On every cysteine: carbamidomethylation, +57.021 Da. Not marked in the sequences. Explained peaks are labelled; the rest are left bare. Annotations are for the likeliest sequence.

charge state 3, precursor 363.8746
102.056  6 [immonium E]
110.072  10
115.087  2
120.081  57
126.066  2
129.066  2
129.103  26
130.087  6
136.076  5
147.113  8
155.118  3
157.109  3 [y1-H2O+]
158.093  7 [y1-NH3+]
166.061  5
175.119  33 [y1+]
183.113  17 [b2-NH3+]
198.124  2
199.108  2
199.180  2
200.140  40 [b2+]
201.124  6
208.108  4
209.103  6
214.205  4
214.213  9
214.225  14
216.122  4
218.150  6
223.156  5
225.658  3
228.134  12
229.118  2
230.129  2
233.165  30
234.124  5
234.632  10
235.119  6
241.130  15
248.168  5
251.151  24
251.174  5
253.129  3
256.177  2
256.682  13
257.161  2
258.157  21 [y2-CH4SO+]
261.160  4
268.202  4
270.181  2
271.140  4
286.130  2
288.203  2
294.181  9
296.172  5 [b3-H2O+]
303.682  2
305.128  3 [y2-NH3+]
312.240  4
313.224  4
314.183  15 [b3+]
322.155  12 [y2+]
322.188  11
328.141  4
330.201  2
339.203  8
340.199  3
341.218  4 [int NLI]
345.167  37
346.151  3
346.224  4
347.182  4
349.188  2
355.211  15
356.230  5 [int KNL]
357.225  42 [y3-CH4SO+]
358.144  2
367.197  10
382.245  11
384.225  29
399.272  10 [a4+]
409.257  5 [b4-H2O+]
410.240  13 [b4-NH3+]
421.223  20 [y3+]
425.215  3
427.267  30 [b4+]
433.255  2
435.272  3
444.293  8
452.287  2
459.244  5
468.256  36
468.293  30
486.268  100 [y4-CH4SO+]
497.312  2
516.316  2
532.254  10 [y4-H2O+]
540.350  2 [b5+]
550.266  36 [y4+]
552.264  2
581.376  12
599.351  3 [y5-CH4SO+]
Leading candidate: AKNLIEVM[+15.9949]R 99%
Chemical formula: C46H84N14O14S; Backbone bonds with an ion: 7 of 8; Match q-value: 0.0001; Neutral mass: 1088.602 Da; Stretches of unproven order: A1-K2

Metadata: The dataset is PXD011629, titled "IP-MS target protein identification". Monoclonal antibodies were used to immunoprecipitate their target proteins from cell culture extracts, maize or zebrafish tissue lysates. The specific bands, identified by comparison with a negative antibody control on SDS-PAGE and Western blot, were excised and analysed by LC-MS/MS to identify the antigen. Conditions of this sample: material: SDS-PAGE gel band of immunoprecipitate; treatment: immunoprecipitation with monoclonal antibody; extract: antibody pull-down, in-gel digest. Enzyme used for proteolysis: trypsin. The fragments were produced by HCD.